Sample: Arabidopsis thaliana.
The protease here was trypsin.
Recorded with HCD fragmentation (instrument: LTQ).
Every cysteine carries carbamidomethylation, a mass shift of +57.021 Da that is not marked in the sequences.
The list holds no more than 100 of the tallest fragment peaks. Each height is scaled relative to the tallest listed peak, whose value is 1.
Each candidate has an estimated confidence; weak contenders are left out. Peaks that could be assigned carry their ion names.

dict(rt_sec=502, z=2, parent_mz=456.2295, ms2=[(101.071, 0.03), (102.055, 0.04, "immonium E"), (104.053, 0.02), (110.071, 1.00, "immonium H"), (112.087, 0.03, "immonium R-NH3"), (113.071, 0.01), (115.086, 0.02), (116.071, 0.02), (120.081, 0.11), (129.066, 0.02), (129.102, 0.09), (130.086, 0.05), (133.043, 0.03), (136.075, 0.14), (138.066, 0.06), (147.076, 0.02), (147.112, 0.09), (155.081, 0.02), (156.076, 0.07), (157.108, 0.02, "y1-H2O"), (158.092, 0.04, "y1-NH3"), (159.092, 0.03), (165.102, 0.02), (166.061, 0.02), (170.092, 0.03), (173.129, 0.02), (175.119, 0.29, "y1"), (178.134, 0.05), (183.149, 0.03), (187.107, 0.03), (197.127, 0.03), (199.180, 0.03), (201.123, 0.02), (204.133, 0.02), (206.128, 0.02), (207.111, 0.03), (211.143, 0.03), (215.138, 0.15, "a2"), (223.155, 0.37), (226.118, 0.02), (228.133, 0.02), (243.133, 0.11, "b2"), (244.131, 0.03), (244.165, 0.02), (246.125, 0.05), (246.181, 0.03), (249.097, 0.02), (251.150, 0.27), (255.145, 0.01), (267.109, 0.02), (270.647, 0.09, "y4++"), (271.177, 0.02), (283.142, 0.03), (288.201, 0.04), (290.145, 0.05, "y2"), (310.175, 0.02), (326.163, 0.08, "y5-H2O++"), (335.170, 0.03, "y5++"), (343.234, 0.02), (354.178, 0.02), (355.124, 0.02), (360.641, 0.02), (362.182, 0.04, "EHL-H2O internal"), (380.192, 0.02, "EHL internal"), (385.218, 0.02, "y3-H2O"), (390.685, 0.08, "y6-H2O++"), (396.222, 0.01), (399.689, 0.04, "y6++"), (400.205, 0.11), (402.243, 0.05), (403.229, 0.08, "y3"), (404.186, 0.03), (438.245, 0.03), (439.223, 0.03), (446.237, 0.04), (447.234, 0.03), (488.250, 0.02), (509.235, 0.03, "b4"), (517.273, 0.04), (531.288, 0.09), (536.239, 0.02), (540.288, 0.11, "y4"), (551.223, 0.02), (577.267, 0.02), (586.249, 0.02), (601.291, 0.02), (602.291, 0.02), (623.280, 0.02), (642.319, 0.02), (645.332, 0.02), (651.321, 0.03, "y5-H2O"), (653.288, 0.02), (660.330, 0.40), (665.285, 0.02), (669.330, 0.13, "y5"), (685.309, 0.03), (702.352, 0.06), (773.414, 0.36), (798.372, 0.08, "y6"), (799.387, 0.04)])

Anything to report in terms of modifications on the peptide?
Nope.

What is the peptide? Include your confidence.
LEEHLDR
ID confidence: good, 90%